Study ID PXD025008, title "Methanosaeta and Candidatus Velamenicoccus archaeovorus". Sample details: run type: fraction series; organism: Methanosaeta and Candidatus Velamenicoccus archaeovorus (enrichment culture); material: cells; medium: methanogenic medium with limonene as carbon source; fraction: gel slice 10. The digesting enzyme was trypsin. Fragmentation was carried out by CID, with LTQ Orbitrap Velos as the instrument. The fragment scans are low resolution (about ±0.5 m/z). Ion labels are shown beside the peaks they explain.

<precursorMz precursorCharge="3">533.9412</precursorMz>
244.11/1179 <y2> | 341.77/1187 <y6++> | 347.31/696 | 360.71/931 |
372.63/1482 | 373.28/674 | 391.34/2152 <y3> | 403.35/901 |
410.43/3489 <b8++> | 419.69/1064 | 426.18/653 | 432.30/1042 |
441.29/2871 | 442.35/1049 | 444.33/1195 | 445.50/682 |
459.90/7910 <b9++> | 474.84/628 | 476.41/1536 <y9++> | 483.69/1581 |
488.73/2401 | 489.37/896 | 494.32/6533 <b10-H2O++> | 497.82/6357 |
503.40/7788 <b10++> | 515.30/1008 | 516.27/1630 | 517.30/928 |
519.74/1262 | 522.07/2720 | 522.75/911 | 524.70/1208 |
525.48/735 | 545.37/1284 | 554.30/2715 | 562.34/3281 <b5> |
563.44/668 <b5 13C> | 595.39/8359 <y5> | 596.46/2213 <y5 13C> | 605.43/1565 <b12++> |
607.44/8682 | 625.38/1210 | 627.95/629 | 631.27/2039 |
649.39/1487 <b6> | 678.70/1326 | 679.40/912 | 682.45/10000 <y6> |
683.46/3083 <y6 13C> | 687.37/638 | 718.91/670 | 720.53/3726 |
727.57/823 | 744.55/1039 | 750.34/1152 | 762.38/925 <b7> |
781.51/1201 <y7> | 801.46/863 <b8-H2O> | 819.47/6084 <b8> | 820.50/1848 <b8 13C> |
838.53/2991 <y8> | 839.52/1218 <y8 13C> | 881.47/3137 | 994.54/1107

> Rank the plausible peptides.
1) M[+15.9949]TEAISLGVSGFFPK (very high)

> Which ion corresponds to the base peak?
m/z 682.45 corresponds to y6, i.e. the last 6 residues (SGFFPK), charge 1+.

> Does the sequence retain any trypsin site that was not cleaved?
There are none.

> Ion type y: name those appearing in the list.
y2, y3, y5, y6, y7, y8 and y9.

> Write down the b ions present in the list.
b5, b6, b7, b8, b9, b10 and b12.